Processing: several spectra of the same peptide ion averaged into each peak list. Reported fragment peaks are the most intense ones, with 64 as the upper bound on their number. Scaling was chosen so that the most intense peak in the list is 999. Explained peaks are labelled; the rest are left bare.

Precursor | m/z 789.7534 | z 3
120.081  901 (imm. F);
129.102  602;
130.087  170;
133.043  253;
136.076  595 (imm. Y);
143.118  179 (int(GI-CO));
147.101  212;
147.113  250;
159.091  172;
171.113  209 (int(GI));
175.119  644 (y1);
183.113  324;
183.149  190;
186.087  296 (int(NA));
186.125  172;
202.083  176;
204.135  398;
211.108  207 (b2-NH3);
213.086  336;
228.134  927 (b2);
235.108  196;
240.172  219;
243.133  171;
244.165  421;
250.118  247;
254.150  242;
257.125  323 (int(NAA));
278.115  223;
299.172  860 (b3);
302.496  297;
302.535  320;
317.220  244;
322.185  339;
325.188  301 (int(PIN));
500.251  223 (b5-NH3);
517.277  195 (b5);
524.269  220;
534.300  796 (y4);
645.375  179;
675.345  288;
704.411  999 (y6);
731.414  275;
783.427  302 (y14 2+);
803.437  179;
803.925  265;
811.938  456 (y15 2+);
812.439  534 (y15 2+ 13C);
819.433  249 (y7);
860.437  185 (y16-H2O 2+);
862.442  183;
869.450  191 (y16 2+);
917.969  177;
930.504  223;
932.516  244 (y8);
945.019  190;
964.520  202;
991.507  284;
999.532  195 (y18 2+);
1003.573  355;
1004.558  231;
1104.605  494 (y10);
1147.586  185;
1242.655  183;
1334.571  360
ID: LNAAFIDGPINHTAIDGIPVYR
Probability correct: 0.99
Mods: none; Formula: C108H167N29O31; Monoisotopic mass: 2366.2383 Da; Intensity explained: 51%; Bond coverage: 13 of 21; Protein match: Uncharacterized HTH-type transcriptional regulator YneJ (yneJ, P77309); Protein positions: 139-160

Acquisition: organism=Escherichia coli. Ion dissociation was performed by HCD.